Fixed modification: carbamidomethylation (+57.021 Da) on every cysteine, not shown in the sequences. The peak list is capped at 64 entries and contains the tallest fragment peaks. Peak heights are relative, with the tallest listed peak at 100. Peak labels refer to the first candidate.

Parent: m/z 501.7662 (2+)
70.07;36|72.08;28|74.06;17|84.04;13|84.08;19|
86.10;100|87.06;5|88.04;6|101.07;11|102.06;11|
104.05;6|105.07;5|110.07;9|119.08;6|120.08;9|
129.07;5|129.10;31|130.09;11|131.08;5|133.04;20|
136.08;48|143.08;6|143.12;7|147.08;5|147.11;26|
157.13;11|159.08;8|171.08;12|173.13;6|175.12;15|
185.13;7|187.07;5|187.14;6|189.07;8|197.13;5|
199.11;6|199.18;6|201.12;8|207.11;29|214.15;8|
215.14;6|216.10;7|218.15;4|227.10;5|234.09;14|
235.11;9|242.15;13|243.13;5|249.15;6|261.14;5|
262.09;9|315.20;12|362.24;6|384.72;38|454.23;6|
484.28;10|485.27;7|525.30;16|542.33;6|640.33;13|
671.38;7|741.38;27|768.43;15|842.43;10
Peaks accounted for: 70.07 is immonium P, 84.04 is immonium E-H2O, 84.08 is immonium K-NH3, 86.10 is immonium L/I, 87.06 is immonium N, 102.06 is immonium E, 129.10 is y_1-H2O+, 130.09 is y_1-NH3+, 136.08 is immonium Y, 147.11 is y_1+, 199.11 is int(PE-CO), 201.12 is y_2-NH3+, 207.11 is a_2+, 218.15 is y_2+, 227.10 is int(PE), 235.11 is b_2+, 315.20 is y_3+, 384.72 is y_7++, 454.23 is int(PENL), 525.30 is y_5-NH3+, 542.33 is y_5+, 671.38 is y_6+, 768.43 is y_7+
Call: YAPENLPAK (confidence 0.99)
Mods: none
Formula: C46H71N11O14
Calculated monoisotopic mass: 1001.5182 Da
Backbone bonds with an ion: 6 of 8
From protein: Ribosomal protein S14 (GL50803_007878, E2RU83)
Precursor neutral mass: 1001.518 Da
Peptide ends: one end was not made by the enzyme
Stretches of unproven order: Y1-A2, N5-L6

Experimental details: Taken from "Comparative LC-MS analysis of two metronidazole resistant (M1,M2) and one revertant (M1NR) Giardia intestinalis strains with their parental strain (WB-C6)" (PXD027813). Organism: Giardia lamblia ATCC 50803. The digest was prepared with trypsin. The instrument was Q Exactive Plus, and the fragmentation method was HCD.